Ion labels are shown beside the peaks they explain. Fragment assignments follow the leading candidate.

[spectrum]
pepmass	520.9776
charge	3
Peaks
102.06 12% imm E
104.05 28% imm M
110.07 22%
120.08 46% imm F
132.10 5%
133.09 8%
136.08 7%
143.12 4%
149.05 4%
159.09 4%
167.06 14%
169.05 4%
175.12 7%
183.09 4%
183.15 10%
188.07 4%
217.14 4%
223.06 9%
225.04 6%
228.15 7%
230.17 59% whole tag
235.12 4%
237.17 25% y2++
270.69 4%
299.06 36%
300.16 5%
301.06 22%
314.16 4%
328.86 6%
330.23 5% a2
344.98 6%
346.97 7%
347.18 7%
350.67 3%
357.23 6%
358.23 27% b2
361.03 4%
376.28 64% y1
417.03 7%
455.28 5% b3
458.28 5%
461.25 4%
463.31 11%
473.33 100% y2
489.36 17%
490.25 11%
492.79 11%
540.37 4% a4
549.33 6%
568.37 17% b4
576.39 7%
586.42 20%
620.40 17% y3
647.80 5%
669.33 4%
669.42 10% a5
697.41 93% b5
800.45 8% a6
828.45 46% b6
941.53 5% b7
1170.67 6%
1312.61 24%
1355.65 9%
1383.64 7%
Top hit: [TMT6plex]-GAPIEMIFPK[TMT6plex] - 0.99
Mods: a TMT 6/10/11-plex tag on the N-terminus and a TMT 6/10/11-plex tag on K10
Monoisotopic mass: 1559.9151 Da
Error: -2.7 ppm
Cleavages seen: 8 of 9
Species: Cupriavidus necator
Observed mass: 1559.911 Da
Specificity: one end was not made by the enzyme
Residues the ladder does not order: G1-A2

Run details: Source organism: Cupriavidus necator H16. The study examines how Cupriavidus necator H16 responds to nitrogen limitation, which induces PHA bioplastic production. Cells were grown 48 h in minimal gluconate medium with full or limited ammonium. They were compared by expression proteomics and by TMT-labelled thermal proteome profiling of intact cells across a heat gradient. Recorded for this sample: strain: H16; material: cells. The digesting enzyme was trypsin. The measurements were made on Q Exactive. The peak lists were processed by MaxQuant, which moves fragments of known charge to their 1+ m/z.